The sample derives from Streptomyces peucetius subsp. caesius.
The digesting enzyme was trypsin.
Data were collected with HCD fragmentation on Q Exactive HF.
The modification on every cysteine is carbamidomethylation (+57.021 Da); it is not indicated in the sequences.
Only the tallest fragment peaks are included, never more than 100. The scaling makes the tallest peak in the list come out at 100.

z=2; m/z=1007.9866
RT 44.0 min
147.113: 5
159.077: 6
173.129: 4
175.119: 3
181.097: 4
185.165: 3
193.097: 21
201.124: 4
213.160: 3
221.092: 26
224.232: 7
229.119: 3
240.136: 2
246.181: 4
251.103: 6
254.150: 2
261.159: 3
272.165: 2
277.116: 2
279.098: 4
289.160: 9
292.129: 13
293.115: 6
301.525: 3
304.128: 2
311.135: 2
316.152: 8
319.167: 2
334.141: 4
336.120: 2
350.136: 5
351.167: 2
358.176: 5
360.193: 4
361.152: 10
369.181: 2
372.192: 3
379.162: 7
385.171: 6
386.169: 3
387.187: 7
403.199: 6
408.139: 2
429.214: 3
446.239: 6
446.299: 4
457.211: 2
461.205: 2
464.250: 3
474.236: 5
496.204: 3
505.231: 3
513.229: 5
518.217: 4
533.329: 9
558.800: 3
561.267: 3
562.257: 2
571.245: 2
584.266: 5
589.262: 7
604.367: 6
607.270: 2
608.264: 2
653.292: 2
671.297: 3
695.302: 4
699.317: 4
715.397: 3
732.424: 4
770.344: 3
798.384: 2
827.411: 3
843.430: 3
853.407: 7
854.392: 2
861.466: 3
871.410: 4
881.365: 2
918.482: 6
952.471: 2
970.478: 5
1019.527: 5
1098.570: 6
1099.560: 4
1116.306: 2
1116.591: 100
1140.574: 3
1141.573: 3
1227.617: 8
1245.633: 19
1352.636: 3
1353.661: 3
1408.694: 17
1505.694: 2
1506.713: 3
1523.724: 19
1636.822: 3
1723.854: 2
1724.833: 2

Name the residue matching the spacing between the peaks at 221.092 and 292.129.
Spacing 71.037 -> alanine (A), residue mass 71.037.

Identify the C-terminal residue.
Lysine, K.

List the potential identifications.
GYASLDYEPTGEQASSLVK (99%)

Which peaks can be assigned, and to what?
m/z 147.113: y1
m/z 159.077: internal-AS
m/z 173.129: internal-SL-CO
m/z 185.165: internal-LV-CO
m/z 193.097: a2
m/z 201.124: internal-SL
m/z 213.160: internal-LV
m/z 221.092: b2
m/z 229.119: internal-LD
m/z 246.181: y2
m/z 251.103: internal-DY-CO
m/z 279.098: internal-DY
m/z 292.129: b3
m/z 293.115: internal-YE
m/z 316.152: internal-SLD
m/z 351.167: a4
m/z 361.152: b4-H2O
m/z 379.162: b4
m/z 385.171: internal-EPTG
m/z 386.169: internal-GEQA
m/z 387.187: internal-ASLD
m/z 408.139: internal-DYE
m/z 446.299: y4
m/z 474.236: b5-H2O
m/z 513.229: internal-PTGEQ
m/z 533.329: y5
m/z 558.800: y11++
m/z 584.266: internal-PTGEQA
m/z 589.262: b6-H2O
m/z 604.367: y6
m/z 607.270: b6
m/z 715.397: y7-NH3
m/z 732.424: y7
m/z 770.344: b7
m/z 853.407: y16-H2O++
m/z 861.466: y8
m/z 881.365: b8-H2O
m/z 918.482: y9
m/z 970.478: y18-H2O++
m/z 1019.527: y10
m/z 1098.570: y11-H2O
m/z 1099.560: y11-NH3
m/z 1116.591: y11
m/z 1227.617: y12-H2O
m/z 1245.633: y12
m/z 1408.694: y13
m/z 1505.694: y14-H2O
m/z 1506.713: y14-NH3
m/z 1523.724: y14
m/z 1636.822: y15
m/z 1723.854: y16

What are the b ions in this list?
b2, b3, b4, b6 and b7.